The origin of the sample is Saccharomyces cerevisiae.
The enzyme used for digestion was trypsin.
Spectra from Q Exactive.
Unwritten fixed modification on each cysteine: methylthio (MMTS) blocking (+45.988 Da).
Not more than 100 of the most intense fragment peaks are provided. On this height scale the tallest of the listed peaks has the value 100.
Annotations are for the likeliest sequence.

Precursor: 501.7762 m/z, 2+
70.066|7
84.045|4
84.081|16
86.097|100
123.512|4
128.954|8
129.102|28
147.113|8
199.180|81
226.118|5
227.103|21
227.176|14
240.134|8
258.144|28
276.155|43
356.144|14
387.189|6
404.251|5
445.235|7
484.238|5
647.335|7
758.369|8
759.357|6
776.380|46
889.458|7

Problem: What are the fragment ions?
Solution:
| m/z | ion |
|---|---|
| 147.113 | y1+ +K |
| 276.155 | y2+ +E |
| 404.251 | y3+ +K |
| 647.335 | y5+ +EN |
| 776.380 | y6+ +E |
| 889.458 | y7+ +I |
| 445.235 | y7++ |
| 227.176 | b2+ +LI |
| 129.102 | y1-H2O+ |
| 258.144 | y2-H2O+ |
| 758.369 | y6-H2O+ |
| 759.357 | y6-NH3+ |
| 199.180 | a2+ |
| 84.045 | immonium E-H2O |
| 84.081 | immonium K-NH3 |
| 86.097 | immonium L/I |

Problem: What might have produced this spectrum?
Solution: LIEENKEK - secure

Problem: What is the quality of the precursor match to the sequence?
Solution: That is an error of -1.5 ppm, since the calculated m/z is 501.7769.